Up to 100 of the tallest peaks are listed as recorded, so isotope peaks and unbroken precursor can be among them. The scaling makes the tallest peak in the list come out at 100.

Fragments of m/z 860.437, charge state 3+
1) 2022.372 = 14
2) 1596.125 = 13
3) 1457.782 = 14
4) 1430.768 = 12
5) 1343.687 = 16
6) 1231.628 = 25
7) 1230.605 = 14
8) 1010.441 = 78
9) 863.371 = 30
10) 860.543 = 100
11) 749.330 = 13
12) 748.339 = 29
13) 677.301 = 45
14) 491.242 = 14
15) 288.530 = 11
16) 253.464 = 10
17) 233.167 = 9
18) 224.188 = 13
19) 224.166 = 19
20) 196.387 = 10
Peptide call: GLSSIAIMRDGELLLFDAGEGMQR - fairly confident
Modified residues: none
Backbone bonds with an ion: 7 of 23
Protein: Ribonuclease Z (rnz, A0A060HM37)
Measured neutral mass: 2578.289 Da
Fragment assignments: 491.242 y4 | 677.301 y6 | 748.339 y7 | 863.371 y8 | 1010.441 y9 | 1230.605 b12 | 1343.687 b13

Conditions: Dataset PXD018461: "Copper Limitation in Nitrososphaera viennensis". Organism: Nitrososphaera viennensis EN76. The study examines how the soil ammonia-oxidizing archaeon Nitrososphaera viennensis responds to copper limitation induced by the chelator TETA. Transcriptomics compared copper-limited and copper-replete cultures. Proteomics covered only two copper-limited cultures harvested on day 13, with no control proteomes. Sample conditions: strain: EN76; material: cells; treatment: copper limitation (TETA chelator); time: 13 days; extract: TRIzol protein extract. Enzyme used for proteolysis: trypsin. Mass spectrometer: Q Exactive Plus. Where isotope peaks gave a fragment's charge, it was converted to its singly charged m/z.